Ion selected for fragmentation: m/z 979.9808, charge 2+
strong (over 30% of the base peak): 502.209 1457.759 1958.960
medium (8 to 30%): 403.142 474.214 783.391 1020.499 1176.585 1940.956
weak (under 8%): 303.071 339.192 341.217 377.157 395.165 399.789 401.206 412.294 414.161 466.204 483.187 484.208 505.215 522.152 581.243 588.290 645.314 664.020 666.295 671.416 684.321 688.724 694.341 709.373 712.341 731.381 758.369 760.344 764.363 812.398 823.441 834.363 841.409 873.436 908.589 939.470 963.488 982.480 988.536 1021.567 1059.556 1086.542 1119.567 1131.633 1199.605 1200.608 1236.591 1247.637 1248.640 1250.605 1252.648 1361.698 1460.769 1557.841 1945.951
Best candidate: SAEDVPLAGVFIDGPEGTGK
Certainty: 99%
PTMs: none
Molecular formula: C86H135N21O31
Mass error: -8.3 ppm
Explained intensity: 79%
Backbone bonds with an ion: 10 of 19
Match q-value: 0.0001
Source protein: Tail specific protease domain-containing protein (PDIGIT_LOCUS2772, A0A9W4U5P7)
Location: 350-369
Peptide ends: one end was not made by the enzyme
Labelled peaks: 341.22 -> internal LAGV | 403.14 -> b4 | 474.21 -> y5-NH3 | 484.21 -> b5-H2O | 502.21 -> b5 | 588.29 -> y6 | 645.31 -> y7 | 694.34 -> b7-H2O | 712.34 -> b7 | 760.34 -> y8 | 783.39 -> b8 | 873.44 -> y9 | 939.47 -> b10 | 1020.50 -> y10 | 1086.54 -> b11 | 1119.57 -> y11 | 1176.59 -> y12 | 1247.64 -> y13 | 1248.64 -> y13 isotope | 1457.76 -> y15 | 1958.96 -> precursor

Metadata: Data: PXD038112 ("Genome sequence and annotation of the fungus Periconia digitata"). The analysed material came from Periconia digitata. Sample details: strain: Y3 (CNCM I-4278); material: mycelium. Proteins were cut into peptides with trypsin. The mass spectrometer used for acquisition was timsTOF Pro.